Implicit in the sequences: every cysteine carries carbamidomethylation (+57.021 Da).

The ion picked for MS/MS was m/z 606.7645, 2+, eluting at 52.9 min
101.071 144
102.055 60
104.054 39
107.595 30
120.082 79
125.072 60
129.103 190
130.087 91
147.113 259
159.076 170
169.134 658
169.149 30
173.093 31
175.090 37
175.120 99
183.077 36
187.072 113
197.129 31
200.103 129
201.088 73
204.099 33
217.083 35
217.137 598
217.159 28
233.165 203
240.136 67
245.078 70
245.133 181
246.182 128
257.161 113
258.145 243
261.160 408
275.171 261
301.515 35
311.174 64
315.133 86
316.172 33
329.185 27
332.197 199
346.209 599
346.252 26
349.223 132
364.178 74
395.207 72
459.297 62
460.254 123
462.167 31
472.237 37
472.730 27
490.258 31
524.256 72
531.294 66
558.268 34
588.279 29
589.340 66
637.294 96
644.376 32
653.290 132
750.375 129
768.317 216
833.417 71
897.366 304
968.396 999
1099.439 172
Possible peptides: {"LMAEDEEGYR": "99%"}
Theoretical neutral mass: 1211.5129 Da | Precursor error: +1.3 ppm | Share of listed intensity explained: 34% | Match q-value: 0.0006 | Measured neutral mass: 1211.514 Da | Order taken from the database: G8-Y9
Annotated peaks:
y8: 968.396
a2: 217.137
y7: 897.366
y6: 768.317
b2: 245.133
y9: 1099.439
y5: 653.290
y1: 175.120
y4: 524.256
y3: 395.207
E immonium: 102.055
M immonium: 104.054
b3: 316.172

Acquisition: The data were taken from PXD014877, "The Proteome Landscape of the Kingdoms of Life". Conditions of this sample: organism: Gallus gallus; fraction: high-pH fraction 7. Enzyme: trypsin. Spectra from Q Exactive, fragmentation method HCD.